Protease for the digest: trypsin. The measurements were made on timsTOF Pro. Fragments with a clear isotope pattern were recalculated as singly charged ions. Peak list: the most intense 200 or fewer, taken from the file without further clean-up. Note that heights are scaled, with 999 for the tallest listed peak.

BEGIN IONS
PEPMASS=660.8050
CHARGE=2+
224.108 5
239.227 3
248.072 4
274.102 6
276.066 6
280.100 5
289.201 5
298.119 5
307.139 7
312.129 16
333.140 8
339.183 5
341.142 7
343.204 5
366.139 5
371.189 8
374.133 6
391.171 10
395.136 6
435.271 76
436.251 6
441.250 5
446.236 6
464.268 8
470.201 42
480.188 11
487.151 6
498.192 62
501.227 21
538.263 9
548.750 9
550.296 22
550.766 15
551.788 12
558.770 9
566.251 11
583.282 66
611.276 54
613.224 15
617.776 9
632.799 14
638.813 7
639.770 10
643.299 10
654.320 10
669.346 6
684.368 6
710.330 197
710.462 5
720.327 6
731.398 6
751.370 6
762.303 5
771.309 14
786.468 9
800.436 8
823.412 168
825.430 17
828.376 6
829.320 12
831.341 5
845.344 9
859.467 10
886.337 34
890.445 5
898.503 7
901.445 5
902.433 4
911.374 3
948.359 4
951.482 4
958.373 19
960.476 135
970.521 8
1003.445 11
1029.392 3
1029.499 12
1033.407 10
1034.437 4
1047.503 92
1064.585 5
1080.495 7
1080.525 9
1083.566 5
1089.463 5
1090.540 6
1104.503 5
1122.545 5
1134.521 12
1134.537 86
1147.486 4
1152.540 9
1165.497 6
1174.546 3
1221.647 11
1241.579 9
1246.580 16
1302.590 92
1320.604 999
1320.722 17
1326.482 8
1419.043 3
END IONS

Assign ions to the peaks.
435.271 y3 +FIR, 550.296 y4 +D, 710.330 y5 +C(+57.02), 823.412 y6 +I, 960.476 y7 +H, 1047.503 y8 +S, 1134.537 y9 +S, 274.102 b3 +GES, 498.192 b5 +SH, 611.276 b6 +I, 771.309 b7 +C(+57.02), 886.337 b8 +D, 1033.407 b9 +F, 1029.499 y8-H2O, 558.770 y9-H2O^2+, 480.188 b5-H2O, 470.201 a5, 583.282 a6, 1320.604 p, 248.072 int. C(+57.02)D-CO, 276.066 int. C(+57.02)D, 312.129 int. SSH

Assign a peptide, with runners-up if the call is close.
GESSHIC(+57.02)DFIR (prob. 99%)

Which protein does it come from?
Palmitoyl-protein thioesterase 1 (PPT1, P50897), residues 154 to 164.

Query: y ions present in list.
y3, y4, y5, y6, y7, y8 and y9.